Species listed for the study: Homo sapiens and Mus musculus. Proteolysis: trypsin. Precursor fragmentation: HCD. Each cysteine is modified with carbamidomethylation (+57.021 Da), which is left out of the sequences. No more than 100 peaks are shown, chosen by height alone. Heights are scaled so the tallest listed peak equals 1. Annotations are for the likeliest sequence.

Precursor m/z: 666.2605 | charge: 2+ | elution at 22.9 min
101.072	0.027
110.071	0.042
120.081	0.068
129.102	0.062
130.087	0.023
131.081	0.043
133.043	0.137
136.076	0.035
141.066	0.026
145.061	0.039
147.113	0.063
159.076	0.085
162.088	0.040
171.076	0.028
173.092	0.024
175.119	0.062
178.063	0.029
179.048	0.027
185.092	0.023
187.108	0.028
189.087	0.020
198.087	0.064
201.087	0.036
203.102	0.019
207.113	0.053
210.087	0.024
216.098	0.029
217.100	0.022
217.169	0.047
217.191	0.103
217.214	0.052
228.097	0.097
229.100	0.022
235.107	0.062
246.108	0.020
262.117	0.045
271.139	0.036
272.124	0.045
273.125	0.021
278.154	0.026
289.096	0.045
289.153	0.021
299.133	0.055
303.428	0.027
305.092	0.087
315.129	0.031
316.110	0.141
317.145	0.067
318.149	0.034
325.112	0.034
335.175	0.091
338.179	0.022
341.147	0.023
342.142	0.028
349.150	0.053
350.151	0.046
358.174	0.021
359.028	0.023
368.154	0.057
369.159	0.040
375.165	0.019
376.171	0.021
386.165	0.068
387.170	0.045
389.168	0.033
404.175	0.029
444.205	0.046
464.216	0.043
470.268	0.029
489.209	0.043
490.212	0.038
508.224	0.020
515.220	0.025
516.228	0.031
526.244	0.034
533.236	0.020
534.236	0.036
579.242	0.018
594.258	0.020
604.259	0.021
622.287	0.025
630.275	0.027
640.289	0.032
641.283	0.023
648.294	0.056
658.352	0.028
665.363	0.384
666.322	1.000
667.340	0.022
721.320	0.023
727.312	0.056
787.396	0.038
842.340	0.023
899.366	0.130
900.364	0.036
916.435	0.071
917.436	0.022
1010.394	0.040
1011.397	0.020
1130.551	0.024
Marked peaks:
101.072 → immonium Q
110.071 → immonium H
133.043 → immonium C(cam)
145.061 → b2
179.048 → y1
305.092 → b3
316.110 → y2
526.244 → y4
640.289 → y6
727.312 → y7
842.340 → y8
899.366 → y9
900.364 → y9 isotope
1010.394 → y10-NH3
1011.397 → y10-NH3 isotope
Peptide call: SGCQGDSGGPLHC 0.99
Elemental formula: C50H78N18O21S2
Calculated mass: 1330.5030 Da
Precursor mass error: +2.6 ppm
Explained intensity: 16%
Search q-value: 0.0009
Termini: one end was not made by the enzyme